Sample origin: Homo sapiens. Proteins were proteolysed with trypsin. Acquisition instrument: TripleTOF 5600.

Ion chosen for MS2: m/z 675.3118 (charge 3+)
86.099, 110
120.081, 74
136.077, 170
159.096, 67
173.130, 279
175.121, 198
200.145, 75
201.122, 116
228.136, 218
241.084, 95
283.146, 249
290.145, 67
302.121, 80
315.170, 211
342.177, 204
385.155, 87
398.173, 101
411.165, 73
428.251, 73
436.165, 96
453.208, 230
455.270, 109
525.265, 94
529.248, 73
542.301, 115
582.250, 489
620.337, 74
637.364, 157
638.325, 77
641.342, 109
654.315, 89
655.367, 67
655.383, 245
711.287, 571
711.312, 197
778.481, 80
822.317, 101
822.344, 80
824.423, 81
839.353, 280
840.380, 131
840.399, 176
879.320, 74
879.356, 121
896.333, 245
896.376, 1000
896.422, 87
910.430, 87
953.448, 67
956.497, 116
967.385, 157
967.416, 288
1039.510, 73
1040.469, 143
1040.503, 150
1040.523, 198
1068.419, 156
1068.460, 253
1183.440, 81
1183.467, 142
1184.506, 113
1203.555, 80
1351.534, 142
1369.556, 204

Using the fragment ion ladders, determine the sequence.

The precursor ion at m/z 675.3118 carries charge 3+, so its neutral mass is 2022.914 Da.

y series, read from the C-terminus, beginning at water plus a proton (19.018):
y1 175.121: +156.103 = R
y2 290.145: +115.024 = D
y3 453.208: +163.063 = Y
y4 582.250: +129.042 = E
y5 711.287: +129.037 = E
y6 839.353: +128.066 = Q
y7 896.376: +57.023 = G
y8 967.416: +71.040 = A
y9 1068.460: +101.044 = T
y10 1183.467: +115.007 = D
y11 1369.556: +186.089 = W
Subtracting the last y ion from MH+: 654.36 = an open gap

b series, read from the N-terminus, starting from a proton (1.007):
b2 201.122: +200.115 = possibly L/I + S, or T + V (order not shown)
b3 315.170: +114.048 = N
b4 428.251: +113.081 = L/I
b5 542.301: +114.050 = N
b6 655.383: +113.082 = L/I
b8 956.497: +301.114 = possibly D + W (order not shown)

That gives <200.115>NLNLWDTAGQEEYDR; these steps do not settle the rest. L stands for leucine or isoleucine, which have the same mass.

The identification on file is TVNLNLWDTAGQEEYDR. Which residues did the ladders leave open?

200.115: TV, 200.116 by calculation
The whole peptide comes to 2022.928 Da, against 2022.914 measured.

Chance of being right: 0.99
What each peak is:
mz,ion
86.099,imm(L/I)
136.077,imm(Y)
173.130,a2
175.121,y1
201.122,b2
228.136,NL internal
290.145,y2
315.170,b3
342.177,NLN internal
428.251,b4
453.208,y3
525.265,b5-NH3
542.301,b5
582.250,y4
637.364,b6-H2O
655.383,b6
711.287,y5
822.317,y6-NH3
824.423,b7-NH3
839.353,y6
879.356,y7-NH3
896.376,y7
953.448,y16-NH3++
956.497,b8
967.416,y8
1039.510,b9-H2O
1040.503,b9-NH3
1068.460,y9
1183.467,y10
1351.534,y11-H2O
1369.556,y11